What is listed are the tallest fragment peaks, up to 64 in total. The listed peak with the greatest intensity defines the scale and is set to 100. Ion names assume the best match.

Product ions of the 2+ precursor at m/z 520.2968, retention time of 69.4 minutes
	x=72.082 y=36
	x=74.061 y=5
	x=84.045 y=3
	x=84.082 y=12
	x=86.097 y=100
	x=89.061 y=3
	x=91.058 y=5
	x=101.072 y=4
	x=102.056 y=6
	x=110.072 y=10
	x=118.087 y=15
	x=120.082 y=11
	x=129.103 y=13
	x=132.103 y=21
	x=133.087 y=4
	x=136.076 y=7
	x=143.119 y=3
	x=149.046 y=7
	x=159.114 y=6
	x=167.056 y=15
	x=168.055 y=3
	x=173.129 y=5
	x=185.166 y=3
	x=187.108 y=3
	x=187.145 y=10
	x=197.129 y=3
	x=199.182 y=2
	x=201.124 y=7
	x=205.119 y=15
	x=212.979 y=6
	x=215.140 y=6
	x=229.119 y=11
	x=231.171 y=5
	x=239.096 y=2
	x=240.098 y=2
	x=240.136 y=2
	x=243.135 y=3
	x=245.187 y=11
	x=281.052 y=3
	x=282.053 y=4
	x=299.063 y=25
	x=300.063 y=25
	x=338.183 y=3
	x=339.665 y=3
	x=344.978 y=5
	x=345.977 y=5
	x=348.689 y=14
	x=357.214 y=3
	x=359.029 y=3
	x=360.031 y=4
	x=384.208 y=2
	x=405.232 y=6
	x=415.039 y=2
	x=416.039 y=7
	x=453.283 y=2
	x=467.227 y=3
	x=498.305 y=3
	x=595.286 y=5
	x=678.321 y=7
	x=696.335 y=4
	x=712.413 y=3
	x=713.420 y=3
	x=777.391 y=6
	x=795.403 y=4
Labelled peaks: 72.082 (imm V) | 74.061 (imm T) | 84.045 (imm E-H2O) | 86.097 (imm L/I) | 101.072 (imm Q) | 102.056 (imm E) | 110.072 (imm H) | 132.103 (y1) | 173.129 (a2) | 201.124 (b2) | 245.187 (y2) | 338.183 (b3) | 339.665 (b6-H2O++) | 467.227 (b4) | 595.286 (b5) | 678.321 (b6-H2O) | 696.335 (b6) | 777.391 (b7-H2O) | 795.403 (b7)
Sequence: SLHEQTVLL
Confidence: 0.99
Modifications: none | Molecular formula: C46H78N12O15 | Calculated monoisotopic mass: 1038.5710 Da | Bond coverage: 7 of 8 | Protein match: RNA helicase aquarius (AQR, O60306) | Protein positions: 139-147 | Order not fixed by the main ion series: S1-L2

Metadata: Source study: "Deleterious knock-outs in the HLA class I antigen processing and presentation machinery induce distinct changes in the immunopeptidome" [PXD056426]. The sample originates from Homo sapiens. Peptides analyzed as is, no protease digest. Acquisition details: instrument Q Exactive HF, fragmentation HCD.